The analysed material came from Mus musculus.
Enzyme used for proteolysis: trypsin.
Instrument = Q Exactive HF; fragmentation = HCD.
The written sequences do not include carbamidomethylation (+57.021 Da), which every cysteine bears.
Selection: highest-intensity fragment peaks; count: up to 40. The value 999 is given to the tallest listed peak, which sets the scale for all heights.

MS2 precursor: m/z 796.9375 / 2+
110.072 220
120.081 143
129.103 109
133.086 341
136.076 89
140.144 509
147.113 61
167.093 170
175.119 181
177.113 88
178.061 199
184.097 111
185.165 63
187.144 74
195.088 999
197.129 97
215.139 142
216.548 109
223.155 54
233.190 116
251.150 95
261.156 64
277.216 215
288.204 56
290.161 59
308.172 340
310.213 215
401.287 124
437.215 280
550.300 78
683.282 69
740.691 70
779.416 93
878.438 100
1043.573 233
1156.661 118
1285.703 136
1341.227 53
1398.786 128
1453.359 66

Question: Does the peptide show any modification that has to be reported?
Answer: Yes, the peptide is modified: succinylation on K8.

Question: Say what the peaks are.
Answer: 175.119 y1, 288.204 y2, 401.287 y3, 1043.573 y8, 1156.661 y9, 1285.703 y10, 1398.786 y11, 195.088 b2, 308.172 b3, 437.215 b4, 550.300 b5, 290.161 b3-H2O, 167.093 a2, 223.155 internal HL-CO, 251.150 internal HL, 110.072 immonium H

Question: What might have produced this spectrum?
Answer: GHLEIGEK[+100.0160]LDIIR - very strong, 99%